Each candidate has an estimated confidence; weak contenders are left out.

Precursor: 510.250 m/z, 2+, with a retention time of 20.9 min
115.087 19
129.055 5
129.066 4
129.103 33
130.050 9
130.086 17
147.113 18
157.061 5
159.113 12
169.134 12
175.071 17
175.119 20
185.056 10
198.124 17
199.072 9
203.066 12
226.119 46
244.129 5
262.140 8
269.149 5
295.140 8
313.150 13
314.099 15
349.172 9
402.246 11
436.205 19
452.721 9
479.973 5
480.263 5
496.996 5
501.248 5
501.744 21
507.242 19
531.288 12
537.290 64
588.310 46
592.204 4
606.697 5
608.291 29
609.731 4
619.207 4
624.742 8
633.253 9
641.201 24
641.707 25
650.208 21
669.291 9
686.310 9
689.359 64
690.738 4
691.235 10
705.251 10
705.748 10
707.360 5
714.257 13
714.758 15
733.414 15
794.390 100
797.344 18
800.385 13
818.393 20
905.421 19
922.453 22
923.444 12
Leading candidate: PQSVTASSDK [0.90]
Mods: none; Formula: C41H70N12O18; Explained intensity: 44%; Neutral mass: 1018.485 Da; Residues the ladder does not order: none
Assigned peaks: 129.103 [y(1)-H2O]; 130.086 [y(1)-NH3]; 147.113 [y(1)]; 157.061 [int(SS-H2O)]; 175.071 [int(SS)]; 185.056 [int(SD-H2O)]; 198.124 [a(2)]; 203.066 [int(SD)]; 226.119 [b(2)]; 244.129 [y(2)-H2O]; 262.140 [y(2)]; 295.140 [b(3)-H2O]; 313.150 [b(3)]; 349.172 [y(3)]; 436.205 [y(4)]; 452.721 [y(9)-H2O²⁺]; 501.248 [precursor-H2O²⁺]; 501.744 [precursor-NH3²⁺]; 507.242 [y(5)]; 608.291 [y(6)]; 707.360 [y(7)]; 794.390 [y(8)]; 905.421 [y(9)-NH3]; 922.453 [y(9)]

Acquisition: The sample derives from Homo sapiens. Dissociation method: HCD.